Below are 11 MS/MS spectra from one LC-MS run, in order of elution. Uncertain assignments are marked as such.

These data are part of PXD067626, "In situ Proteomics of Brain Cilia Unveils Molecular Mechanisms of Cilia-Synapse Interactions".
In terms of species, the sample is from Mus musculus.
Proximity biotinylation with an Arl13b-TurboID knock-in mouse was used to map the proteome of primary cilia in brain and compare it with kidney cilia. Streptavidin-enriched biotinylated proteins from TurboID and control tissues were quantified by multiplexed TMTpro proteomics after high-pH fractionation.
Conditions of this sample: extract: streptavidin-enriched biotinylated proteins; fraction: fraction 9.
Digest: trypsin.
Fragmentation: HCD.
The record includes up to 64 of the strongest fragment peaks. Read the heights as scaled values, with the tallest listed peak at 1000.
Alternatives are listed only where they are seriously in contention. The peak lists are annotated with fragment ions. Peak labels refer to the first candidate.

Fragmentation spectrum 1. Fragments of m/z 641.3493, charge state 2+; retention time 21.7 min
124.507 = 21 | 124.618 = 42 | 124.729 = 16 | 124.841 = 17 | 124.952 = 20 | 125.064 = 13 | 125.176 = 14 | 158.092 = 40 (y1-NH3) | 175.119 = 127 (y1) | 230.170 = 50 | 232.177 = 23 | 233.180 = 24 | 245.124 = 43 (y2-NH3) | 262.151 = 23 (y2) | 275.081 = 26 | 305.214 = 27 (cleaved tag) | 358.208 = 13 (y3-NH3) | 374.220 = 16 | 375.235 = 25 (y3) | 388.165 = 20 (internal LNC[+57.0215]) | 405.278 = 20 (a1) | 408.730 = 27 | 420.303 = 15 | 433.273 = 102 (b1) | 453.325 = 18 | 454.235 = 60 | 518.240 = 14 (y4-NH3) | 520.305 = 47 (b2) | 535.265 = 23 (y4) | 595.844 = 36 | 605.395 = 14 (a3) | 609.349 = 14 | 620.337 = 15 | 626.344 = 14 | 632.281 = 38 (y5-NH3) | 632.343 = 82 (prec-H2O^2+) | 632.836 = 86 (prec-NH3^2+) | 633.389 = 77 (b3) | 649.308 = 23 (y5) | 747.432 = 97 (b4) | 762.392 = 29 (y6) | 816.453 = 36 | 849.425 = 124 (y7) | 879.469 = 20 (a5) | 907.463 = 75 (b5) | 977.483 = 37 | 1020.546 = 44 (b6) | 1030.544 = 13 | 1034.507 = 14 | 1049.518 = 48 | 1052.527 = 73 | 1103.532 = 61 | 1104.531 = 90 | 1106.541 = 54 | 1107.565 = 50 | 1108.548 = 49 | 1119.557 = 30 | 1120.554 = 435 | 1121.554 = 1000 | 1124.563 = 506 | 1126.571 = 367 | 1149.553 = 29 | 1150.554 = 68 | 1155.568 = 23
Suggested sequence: [+304.2071]-QSLNC[+57.0215]LSR
Probability: 0.99
Theoretical neutral mass: 1280.6832 Da | Order not fixed by the main ion series: none

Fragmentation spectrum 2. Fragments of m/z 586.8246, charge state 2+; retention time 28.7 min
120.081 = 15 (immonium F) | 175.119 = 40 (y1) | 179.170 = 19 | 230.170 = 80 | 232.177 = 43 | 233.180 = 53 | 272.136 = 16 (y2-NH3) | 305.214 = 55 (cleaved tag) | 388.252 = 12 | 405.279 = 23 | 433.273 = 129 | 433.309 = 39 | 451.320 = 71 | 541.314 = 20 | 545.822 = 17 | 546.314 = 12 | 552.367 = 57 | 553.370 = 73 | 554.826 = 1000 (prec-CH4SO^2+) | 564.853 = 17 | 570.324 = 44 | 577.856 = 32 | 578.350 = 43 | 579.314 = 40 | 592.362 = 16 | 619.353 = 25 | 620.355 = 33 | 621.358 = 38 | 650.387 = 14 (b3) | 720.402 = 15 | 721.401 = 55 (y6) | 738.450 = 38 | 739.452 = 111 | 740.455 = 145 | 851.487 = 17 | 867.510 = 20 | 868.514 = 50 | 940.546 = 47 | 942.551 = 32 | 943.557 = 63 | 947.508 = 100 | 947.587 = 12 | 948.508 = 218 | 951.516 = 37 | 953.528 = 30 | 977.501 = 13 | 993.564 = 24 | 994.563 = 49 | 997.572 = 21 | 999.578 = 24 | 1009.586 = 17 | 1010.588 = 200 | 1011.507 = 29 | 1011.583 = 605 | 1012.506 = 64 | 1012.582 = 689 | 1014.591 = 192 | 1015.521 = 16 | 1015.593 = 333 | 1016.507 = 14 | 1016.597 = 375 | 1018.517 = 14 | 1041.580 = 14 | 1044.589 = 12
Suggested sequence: [+304.2071]-M[+15.9949]VVSFNR
Probability: 0.90
Theoretical neutral mass: 1171.6344 Da | Order not fixed by the main ion series: S4-N6

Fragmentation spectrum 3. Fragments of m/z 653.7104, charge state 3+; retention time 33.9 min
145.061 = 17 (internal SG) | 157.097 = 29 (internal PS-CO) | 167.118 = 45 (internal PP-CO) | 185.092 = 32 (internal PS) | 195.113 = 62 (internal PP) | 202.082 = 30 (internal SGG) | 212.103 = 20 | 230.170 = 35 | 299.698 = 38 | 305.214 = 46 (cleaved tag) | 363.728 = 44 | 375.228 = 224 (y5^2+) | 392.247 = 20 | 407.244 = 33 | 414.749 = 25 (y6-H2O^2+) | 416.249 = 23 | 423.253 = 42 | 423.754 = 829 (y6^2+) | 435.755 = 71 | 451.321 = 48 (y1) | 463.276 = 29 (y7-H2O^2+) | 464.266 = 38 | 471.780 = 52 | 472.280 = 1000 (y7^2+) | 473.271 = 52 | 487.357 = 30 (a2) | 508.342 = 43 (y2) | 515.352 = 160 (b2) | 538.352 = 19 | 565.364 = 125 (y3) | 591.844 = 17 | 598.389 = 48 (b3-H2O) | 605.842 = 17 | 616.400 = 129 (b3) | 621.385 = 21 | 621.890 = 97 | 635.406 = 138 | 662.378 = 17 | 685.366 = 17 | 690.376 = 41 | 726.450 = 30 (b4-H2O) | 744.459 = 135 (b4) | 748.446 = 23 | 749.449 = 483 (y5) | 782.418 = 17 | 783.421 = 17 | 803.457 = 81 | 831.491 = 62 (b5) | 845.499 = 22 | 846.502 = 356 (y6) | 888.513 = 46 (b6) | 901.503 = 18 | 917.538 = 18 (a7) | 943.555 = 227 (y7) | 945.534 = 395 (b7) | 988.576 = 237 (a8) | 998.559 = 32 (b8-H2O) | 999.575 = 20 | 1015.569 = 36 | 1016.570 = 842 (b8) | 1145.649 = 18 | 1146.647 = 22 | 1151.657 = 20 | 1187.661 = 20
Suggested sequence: [+304.2071]-PLTQSGGAPPPSGGK[+304.2071]
Probability: 0.90
Theoretical neutral mass: 1958.1082 Da | Order not fixed by the main ion series: P1-L2, P11-S12

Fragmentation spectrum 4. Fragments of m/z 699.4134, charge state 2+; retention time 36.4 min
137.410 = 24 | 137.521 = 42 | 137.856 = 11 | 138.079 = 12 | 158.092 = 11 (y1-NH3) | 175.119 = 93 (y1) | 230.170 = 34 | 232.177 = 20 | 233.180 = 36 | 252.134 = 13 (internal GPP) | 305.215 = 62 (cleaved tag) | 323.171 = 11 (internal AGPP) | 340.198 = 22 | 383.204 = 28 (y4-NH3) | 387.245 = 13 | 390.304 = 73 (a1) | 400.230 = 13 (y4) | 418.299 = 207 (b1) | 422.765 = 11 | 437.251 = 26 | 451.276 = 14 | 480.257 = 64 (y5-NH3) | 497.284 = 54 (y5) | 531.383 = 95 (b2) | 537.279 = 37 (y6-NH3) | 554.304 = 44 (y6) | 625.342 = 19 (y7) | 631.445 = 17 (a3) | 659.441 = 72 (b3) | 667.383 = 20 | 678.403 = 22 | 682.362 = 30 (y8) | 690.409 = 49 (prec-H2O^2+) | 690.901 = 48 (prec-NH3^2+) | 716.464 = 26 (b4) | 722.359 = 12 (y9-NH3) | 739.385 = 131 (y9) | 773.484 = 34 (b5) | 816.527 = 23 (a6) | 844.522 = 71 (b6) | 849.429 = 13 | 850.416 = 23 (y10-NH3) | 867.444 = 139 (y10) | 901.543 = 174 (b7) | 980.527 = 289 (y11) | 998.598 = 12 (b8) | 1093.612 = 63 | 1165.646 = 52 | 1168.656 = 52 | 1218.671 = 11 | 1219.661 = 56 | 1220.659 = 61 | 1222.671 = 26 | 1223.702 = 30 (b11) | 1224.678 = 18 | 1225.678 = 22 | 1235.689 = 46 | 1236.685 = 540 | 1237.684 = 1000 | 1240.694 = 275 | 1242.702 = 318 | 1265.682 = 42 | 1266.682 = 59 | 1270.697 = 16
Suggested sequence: [+304.2071]-LLQGGAGPPGAR
Probability: 0.99
Theoretical neutral mass: 1396.8111 Da | Order not fixed by the main ion series: P9-A11

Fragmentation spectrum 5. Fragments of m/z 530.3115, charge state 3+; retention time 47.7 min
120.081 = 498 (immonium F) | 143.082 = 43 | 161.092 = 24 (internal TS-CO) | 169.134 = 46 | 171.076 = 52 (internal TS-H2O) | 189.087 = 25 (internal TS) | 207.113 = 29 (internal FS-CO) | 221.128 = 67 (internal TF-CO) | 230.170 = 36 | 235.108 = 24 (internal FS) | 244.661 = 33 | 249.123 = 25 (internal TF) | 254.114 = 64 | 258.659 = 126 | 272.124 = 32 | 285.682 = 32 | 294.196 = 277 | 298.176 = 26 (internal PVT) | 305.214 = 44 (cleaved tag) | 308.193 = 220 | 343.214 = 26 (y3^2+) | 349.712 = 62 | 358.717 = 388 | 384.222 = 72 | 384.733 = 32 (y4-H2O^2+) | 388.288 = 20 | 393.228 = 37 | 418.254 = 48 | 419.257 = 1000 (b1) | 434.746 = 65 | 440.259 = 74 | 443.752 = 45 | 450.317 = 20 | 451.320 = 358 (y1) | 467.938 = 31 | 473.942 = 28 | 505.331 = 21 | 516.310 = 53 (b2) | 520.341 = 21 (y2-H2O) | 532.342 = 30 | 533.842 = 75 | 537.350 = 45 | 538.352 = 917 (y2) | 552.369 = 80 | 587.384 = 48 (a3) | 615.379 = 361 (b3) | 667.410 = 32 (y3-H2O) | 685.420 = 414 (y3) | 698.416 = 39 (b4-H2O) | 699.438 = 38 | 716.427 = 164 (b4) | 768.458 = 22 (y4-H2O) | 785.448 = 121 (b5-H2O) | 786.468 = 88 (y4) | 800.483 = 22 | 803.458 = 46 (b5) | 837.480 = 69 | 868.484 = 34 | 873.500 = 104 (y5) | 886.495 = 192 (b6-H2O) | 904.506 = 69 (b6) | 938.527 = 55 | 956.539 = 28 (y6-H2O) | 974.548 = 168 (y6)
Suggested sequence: [+304.2071]-NPVTSTFSK[+304.2071]
Probability: 0.99
Theoretical neutral mass: 1587.9118 Da | Order not fixed by the main ion series: none

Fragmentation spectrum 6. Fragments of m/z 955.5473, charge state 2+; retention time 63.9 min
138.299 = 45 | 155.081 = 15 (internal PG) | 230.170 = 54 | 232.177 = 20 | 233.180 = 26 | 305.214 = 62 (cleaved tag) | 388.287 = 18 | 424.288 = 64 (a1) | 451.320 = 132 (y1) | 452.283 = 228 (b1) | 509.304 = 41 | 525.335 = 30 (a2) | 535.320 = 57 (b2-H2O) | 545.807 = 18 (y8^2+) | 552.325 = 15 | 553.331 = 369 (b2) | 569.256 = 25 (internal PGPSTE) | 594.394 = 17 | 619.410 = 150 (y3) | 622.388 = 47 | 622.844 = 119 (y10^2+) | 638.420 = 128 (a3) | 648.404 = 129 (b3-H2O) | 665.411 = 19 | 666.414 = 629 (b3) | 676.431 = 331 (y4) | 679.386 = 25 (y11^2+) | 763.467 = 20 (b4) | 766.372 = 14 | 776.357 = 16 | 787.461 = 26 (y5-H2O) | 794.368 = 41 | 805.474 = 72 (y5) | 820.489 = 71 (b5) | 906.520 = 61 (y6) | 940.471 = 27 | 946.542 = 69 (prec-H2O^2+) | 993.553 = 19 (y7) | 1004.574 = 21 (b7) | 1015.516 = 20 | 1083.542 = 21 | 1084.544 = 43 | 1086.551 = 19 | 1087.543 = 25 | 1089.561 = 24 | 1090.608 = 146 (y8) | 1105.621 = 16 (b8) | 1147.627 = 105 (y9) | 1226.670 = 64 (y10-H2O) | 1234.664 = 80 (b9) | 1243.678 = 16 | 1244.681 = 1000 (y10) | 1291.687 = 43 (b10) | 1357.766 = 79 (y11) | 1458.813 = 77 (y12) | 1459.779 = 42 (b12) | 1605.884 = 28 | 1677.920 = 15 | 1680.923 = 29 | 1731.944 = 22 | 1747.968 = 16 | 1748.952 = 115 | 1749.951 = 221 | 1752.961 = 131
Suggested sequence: [+304.2071]-FTLPGPSTEGPAK[+304.2071]
Probability: 0.99
Theoretical neutral mass: 1909.0806 Da | Order not fixed by the main ion series: P11-A12

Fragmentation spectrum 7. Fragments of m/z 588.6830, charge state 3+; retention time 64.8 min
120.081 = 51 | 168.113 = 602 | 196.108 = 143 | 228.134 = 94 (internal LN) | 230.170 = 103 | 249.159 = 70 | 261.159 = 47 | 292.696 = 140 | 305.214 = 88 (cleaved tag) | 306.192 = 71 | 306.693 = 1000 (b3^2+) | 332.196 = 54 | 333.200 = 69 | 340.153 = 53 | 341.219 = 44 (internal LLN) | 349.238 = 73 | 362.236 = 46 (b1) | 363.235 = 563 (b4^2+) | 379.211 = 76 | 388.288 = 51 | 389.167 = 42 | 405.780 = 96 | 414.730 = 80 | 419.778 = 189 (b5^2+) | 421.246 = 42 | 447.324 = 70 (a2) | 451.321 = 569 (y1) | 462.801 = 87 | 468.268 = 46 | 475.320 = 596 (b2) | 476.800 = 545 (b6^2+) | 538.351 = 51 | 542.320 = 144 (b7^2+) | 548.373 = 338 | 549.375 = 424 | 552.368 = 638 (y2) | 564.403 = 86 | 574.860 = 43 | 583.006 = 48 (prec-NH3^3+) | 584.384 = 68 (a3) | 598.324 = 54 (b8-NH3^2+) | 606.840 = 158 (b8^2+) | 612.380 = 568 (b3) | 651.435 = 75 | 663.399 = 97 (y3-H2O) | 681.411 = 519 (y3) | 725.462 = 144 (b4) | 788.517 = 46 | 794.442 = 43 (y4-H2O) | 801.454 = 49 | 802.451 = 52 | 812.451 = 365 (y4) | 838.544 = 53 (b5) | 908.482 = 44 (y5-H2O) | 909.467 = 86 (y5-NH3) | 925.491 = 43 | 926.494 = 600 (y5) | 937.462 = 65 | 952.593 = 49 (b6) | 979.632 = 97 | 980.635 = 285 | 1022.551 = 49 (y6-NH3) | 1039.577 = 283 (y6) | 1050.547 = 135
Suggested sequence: [+304.2071]-GLHLLNMETK[+304.2071]
Probability: 0.99
Theoretical neutral mass: 1763.0261 Da | Order not fixed by the main ion series: none

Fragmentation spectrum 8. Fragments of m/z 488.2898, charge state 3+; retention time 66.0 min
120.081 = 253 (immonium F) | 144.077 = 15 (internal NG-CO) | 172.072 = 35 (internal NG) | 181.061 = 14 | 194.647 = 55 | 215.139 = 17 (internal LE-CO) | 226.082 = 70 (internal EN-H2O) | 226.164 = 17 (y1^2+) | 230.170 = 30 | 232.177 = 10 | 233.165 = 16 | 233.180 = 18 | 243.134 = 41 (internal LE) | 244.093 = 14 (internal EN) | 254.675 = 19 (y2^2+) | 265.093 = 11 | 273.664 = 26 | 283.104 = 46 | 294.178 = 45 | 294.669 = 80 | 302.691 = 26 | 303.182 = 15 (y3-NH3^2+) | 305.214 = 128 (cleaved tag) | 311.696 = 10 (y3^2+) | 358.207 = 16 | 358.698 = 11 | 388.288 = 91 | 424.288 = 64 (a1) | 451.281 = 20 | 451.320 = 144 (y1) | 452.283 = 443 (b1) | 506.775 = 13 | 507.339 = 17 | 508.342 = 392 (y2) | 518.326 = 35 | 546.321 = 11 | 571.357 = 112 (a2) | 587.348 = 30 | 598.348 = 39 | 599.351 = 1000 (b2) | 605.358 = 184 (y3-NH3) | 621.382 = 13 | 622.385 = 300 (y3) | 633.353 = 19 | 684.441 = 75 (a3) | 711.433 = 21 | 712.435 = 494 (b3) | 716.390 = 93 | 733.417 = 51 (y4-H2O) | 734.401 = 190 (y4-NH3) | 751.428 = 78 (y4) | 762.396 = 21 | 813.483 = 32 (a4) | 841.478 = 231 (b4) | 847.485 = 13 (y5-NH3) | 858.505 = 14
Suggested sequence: [+304.2071]-FFLENGK[+304.2071]
Probability: 0.99
Theoretical neutral mass: 1461.8477 Da | Order not fixed by the main ion series: none

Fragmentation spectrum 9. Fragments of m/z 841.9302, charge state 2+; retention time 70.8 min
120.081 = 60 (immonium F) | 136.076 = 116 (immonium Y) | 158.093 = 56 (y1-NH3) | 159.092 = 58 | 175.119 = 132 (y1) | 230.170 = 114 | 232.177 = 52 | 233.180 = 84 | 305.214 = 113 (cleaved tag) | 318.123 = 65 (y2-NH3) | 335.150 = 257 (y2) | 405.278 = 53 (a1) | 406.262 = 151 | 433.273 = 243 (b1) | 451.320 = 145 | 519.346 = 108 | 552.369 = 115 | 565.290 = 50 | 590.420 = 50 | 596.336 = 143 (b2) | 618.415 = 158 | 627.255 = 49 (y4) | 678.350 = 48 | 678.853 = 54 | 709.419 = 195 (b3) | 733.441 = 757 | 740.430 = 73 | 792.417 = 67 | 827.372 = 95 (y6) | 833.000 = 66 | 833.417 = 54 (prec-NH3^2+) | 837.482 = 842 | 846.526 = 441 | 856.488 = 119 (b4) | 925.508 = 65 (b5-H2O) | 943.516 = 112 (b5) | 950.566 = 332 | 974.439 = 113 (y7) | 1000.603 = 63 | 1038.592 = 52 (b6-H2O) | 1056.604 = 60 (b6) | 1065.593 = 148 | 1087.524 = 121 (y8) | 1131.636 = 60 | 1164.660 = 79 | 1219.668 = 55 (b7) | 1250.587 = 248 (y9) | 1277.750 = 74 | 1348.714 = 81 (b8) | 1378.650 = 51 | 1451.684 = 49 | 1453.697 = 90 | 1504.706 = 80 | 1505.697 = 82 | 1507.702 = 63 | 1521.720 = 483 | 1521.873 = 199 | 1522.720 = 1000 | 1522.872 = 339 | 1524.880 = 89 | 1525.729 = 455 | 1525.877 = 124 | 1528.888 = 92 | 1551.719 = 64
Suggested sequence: [+304.2071]-QYLFSLYEC[+57.0215]R
Probability: 0.99
Theoretical neutral mass: 1681.8459 Da | Order not fixed by the main ion series: none

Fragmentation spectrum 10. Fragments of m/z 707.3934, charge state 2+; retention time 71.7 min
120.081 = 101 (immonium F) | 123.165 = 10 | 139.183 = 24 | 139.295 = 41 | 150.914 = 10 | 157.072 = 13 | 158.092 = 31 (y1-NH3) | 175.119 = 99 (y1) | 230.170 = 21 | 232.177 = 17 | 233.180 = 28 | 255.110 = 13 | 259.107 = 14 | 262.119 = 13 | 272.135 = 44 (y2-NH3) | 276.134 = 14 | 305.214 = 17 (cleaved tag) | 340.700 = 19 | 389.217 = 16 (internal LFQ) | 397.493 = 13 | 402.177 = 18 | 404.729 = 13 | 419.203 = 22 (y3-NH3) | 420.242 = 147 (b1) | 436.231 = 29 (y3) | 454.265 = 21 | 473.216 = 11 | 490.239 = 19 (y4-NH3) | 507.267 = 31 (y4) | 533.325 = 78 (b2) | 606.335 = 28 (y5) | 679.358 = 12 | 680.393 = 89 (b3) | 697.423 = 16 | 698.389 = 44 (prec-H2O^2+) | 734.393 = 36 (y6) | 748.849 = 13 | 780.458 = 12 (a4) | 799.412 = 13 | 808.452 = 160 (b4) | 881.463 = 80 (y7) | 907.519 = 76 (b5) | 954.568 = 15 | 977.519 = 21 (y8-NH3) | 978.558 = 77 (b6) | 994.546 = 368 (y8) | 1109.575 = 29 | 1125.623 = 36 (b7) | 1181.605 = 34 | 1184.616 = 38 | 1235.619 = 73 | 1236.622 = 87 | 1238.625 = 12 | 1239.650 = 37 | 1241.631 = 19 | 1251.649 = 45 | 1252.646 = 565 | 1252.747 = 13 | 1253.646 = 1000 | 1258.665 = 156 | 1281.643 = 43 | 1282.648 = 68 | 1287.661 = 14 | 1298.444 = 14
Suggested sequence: [+304.2071]-DLFQVAFNR
Probability: 0.99
Theoretical neutral mass: 1412.7737 Da | Order not fixed by the main ion series: none

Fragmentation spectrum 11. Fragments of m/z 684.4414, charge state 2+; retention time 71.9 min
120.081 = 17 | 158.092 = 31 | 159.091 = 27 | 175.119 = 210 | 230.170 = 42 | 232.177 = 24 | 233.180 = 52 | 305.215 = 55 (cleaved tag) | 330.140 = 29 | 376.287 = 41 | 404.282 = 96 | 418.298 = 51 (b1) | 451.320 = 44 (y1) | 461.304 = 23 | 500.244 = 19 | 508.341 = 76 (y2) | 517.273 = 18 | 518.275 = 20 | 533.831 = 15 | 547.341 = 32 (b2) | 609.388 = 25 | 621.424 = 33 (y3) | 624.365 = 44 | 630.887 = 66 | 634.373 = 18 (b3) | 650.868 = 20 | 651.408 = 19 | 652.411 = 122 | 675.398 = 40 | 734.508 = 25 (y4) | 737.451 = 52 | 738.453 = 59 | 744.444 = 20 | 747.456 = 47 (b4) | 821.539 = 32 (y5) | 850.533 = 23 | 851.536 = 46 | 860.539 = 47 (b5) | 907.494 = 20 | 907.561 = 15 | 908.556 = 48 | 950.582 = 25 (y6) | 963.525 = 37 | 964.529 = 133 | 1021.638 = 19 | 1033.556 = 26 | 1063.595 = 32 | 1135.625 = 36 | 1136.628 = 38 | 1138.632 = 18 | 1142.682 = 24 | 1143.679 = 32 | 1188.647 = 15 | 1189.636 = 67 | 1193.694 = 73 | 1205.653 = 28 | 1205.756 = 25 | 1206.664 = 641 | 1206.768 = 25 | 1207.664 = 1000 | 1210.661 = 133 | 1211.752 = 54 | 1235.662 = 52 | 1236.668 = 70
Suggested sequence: [+304.2071]-LESLLGK[+304.2071]
Probability: 0.70
Not ruled out: [+304.2071]-LESLIGK[+304.2071] (prob. 0.10); [+304.2071]-LESILGK[+304.2071] (prob. 0.10)
These differ only by I and L, which have the same mass.